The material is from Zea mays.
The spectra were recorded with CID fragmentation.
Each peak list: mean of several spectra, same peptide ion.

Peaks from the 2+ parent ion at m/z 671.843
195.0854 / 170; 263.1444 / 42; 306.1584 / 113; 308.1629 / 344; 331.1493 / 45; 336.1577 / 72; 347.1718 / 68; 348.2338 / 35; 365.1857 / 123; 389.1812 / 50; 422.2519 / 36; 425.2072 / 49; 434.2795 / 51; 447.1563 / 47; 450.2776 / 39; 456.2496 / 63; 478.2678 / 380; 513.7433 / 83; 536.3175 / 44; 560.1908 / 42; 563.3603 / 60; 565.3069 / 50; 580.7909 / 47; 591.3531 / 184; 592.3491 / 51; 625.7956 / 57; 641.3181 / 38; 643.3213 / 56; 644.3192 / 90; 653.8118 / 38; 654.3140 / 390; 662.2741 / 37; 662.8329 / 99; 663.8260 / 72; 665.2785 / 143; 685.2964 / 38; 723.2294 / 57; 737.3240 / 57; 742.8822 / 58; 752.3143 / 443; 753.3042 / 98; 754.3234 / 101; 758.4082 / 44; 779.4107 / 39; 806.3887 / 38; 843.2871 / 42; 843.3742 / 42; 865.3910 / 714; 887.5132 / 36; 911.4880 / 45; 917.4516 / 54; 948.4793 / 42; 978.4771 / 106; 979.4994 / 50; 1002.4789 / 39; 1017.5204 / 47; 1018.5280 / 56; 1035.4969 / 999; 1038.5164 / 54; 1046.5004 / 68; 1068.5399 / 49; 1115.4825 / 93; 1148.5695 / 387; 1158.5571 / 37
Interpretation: GHLGLLSTEEMR
Probability correct: 0.99
Theoretical neutral mass: 1341.6711 Da; Matched intensity: 62%; Order taken from the database: M11-R12
Fragment annotation: b2 at 195.0854 | y2 at 306.1584 | b3 at 308.1629 | b4-H2O at 347.1718 | b4 at 365.1857 | a5 at 450.2776 | b5 at 478.2678 | a6 at 563.3603 | b6 at 591.3531 | b6 isotope at 592.3491 | y11(2+) at 643.3213 | prec-H2O(2+) at 662.8329 | y5 at 665.2785 | y6 at 752.3143 | b8 at 779.4107 | y7 at 865.3910 | y8 at 978.4771 | y9 at 1035.4969 | y10 at 1148.5695